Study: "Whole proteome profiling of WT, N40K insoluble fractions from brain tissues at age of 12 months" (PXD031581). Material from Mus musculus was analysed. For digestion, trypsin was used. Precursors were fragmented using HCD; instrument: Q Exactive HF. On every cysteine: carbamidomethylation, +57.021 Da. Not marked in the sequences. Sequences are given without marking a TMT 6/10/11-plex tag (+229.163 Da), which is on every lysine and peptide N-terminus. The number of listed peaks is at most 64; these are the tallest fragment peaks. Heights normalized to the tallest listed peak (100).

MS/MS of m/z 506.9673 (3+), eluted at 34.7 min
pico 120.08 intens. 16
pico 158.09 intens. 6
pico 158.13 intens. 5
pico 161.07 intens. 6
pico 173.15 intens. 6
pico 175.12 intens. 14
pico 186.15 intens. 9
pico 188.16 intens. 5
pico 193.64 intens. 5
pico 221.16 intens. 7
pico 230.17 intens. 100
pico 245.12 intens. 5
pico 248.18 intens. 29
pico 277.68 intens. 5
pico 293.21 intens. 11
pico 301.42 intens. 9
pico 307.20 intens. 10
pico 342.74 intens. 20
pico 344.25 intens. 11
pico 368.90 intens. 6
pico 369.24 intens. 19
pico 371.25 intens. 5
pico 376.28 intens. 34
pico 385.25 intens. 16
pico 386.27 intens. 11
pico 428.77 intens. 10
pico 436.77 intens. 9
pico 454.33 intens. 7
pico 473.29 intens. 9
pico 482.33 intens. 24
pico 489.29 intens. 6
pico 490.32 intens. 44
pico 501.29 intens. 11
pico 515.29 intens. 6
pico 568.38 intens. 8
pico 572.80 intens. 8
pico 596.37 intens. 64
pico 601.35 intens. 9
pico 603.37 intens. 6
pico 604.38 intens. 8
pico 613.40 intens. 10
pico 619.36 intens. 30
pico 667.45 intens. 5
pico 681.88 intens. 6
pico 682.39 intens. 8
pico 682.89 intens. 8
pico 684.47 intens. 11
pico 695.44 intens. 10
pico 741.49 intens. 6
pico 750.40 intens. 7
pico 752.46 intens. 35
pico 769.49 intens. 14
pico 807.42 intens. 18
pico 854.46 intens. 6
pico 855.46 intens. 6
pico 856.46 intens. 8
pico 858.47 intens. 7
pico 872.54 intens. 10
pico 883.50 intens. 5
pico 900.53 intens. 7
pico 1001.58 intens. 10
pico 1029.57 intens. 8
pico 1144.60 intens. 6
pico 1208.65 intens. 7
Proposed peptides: {"RLNVGMENK": "99%"}
PTMs: only the fixed ones
Molecular formula: C59[13C]8H117N17[15N]2O18S
Calculated monoisotopic mass: 1517.8754 Da
Precursor error: +3.1 ppm
Intensity explained: 61%
Bond coverage: 7 of 8
Neutral mass: 1517.880 Da
Fragment ions:
pico 120.08 intens. 16 unknown
pico 158.09 intens. 6 unknown
pico 158.13 intens. 5 unknown
pico 161.07 intens. 6 unknown
pico 173.15 intens. 6 unknown
pico 175.12 intens. 14 unknown
pico 186.15 intens. 9 unknown
pico 188.16 intens. 5 unknown
pico 193.64 intens. 5 b(1)^2+
pico 221.16 intens. 7 unknown
pico 230.17 intens. 100 cleaved tag
pico 245.12 intens. 5 unknown
pico 248.18 intens. 29 unknown
pico 277.68 intens. 5 unknown
pico 293.21 intens. 11 unknown
pico 301.42 intens. 9 unknown
pico 307.20 intens. 10 b(3)^2+
pico 342.74 intens. 20 unknown
pico 344.25 intens. 11 unknown
pico 368.90 intens. 6 unknown
pico 369.24 intens. 19 unknown
pico 371.25 intens. 5 unknown
pico 376.28 intens. 34 y(1)
pico 385.25 intens. 16 b(5)^2+
pico 386.27 intens. 11 b(1)
pico 428.77 intens. 10 unknown
pico 436.77 intens. 9 unknown
pico 454.33 intens. 7 unknown
pico 473.29 intens. 9 y(2)-NH3
pico 482.33 intens. 24 b(2)-NH3
pico 489.29 intens. 6 unknown
pico 490.32 intens. 44 y(2)
pico 501.29 intens. 11 parent-NH3^3+
pico 515.29 intens. 6 b(7)^2+
pico 568.38 intens. 8 unknown
pico 572.80 intens. 8 unknown
pico 596.37 intens. 64 b(3)-NH3
pico 601.35 intens. 9 y(3)-H2O
pico 603.37 intens. 6 unknown
pico 604.38 intens. 8 unknown
pico 613.40 intens. 10 b(3)
pico 619.36 intens. 30 y(3)
pico 667.45 intens. 5 unknown
pico 681.88 intens. 6 unknown
pico 682.39 intens. 8 unknown
pico 682.89 intens. 8 unknown
pico 684.47 intens. 11 unknown
pico 695.44 intens. 10 b(4)-NH3
pico 741.49 intens. 6 a(5)
pico 750.40 intens. 7 y(4)
pico 752.46 intens. 35 b(5)-NH3
pico 769.49 intens. 14 b(5)
pico 807.42 intens. 18 y(5)
pico 854.46 intens. 6 unknown
pico 855.46 intens. 6 unknown
pico 856.46 intens. 8 unknown
pico 858.47 intens. 7 unknown
pico 872.54 intens. 10 a(6)
pico 883.50 intens. 5 b(6)-NH3
pico 900.53 intens. 7 b(6)
pico 1001.58 intens. 10 a(7)
pico 1029.57 intens. 8 b(7)
pico 1144.60 intens. 6 unknown
pico 1208.65 intens. 7 unknown